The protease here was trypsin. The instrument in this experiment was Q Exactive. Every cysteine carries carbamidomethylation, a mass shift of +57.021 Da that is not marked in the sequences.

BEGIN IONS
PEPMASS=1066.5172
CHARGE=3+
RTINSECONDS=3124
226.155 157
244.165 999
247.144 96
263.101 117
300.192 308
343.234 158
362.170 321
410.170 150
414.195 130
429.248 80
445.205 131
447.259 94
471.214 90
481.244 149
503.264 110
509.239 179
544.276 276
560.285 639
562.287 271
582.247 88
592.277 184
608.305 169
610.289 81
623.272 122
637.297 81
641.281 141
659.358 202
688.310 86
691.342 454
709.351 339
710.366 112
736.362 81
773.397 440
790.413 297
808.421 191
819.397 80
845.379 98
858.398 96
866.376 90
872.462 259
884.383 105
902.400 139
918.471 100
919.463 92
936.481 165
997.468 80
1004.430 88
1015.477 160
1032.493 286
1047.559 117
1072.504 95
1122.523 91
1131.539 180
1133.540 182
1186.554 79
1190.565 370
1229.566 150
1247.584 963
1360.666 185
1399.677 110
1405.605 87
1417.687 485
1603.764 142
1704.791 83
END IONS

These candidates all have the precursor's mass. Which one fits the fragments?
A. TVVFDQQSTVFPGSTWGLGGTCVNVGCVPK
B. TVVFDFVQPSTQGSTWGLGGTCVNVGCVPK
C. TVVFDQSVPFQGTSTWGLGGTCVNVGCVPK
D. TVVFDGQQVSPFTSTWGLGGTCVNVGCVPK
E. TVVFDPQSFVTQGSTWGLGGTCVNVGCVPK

Option: B; peptide: TVVFDFVQPSTQGSTWGLGGTCVNVGCVPK.

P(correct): 99%
Fragment ions: {"y2 +PK": 244.165, "y3 +V": 343.234, "y4 +C": 503.264, "y5 +G": 560.285, "y6 +V": 659.358, "y7 +N": 773.397, "y8 +V": 872.462, "y9 +C": 1032.493, "y10 +T": 1133.540, "y11 +G": 1190.565, "y12 +G": 1247.584, "y13 +L": 1360.666, "y14 +G": 1417.687, "y15 +W": 1603.764, "y22++": 1131.539, "b3 +TVV": 300.192, "b4 +F": 447.259, "b5 +D": 562.287, "b6 +F": 709.351, "b7 +V": 808.421, "b8 +Q": 936.481, "y2-H2O": 226.155, "y9-NH3": 1015.477, "y12-H2O": 1229.566, "y14-H2O": 1399.677, "y22-H2O++": 1122.523, "y23-H2O++": 1186.554, "b4-H2O": 429.248, "b5-H2O": 544.276, "b6-H2O": 691.342, "b7-H2O": 790.413, "b8-H2O": 918.471, "b8-NH3": 919.463, "int(VF)": 247.144, "int(FD)": 263.101, "int(VFD)": 362.170, "int(FDF)": 410.170, "int(QPST)": 414.195, "int(VFDF)": 509.239}